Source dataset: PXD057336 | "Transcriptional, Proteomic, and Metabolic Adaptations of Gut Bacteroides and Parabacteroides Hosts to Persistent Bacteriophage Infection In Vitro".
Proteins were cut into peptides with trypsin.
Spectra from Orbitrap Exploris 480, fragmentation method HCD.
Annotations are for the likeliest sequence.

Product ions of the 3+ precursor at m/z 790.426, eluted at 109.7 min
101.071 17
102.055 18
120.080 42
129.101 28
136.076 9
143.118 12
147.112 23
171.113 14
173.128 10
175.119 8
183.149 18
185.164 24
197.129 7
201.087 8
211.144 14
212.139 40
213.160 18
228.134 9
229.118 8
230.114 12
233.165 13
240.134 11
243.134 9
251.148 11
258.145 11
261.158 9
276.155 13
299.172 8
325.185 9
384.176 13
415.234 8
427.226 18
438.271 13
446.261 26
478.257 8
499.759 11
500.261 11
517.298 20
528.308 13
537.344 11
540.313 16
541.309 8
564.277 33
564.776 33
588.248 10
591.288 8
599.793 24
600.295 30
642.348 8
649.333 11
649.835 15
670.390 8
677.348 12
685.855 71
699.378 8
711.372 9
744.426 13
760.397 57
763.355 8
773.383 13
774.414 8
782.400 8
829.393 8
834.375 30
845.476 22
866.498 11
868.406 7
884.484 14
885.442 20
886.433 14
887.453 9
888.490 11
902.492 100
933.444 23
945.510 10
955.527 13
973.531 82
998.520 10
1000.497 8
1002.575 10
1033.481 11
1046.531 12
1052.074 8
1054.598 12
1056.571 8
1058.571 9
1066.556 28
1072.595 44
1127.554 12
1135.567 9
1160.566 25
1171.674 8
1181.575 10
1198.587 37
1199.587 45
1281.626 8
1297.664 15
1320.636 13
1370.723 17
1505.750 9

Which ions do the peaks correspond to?
147.112 -> y1 +K, 276.155 -> y2 +E, 446.261 -> y4 +GI, 517.298 -> y5 +A, 744.426 -> y7 +NL, 845.476 -> y8 +T, 902.492 -> y9 +G, 973.531 -> y10 +A, 1072.595 -> y11 +V, 1171.674 -> y12 +V, 299.172 -> b3 +LAN, 427.226 -> b4 +Q, 540.313 -> b5 +L, 998.520 -> b9, 1127.554 -> b10 +E, 1198.587 -> b11 +A, 1297.664 -> b12 +V, 129.101 -> y1-18, 258.145 -> y2-18, 884.484 -> y9-18, 955.527 -> y10-18, 478.257 -> y10-18(2+), 1054.598 -> y11-18, 868.406 -> b8-17, 1181.575 -> b11-17, 228.134 -> VAG internal, 230.114 -> AGT internal, 101.071 -> imm. Q, 102.055 -> imm. E, 1199.587 -> b11+i

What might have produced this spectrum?
LANQLGC[Carbamidomethyl]QLEAVVAGTNLAGIEK
Reliability: 90%

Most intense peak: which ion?
It is y9 at m/z 902.492: the last 9 residues (GTNLAGIEK), charge 1+.

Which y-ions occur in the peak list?
y1, y2, y4, y5, y7, y8, y9, y10, y11 and y12.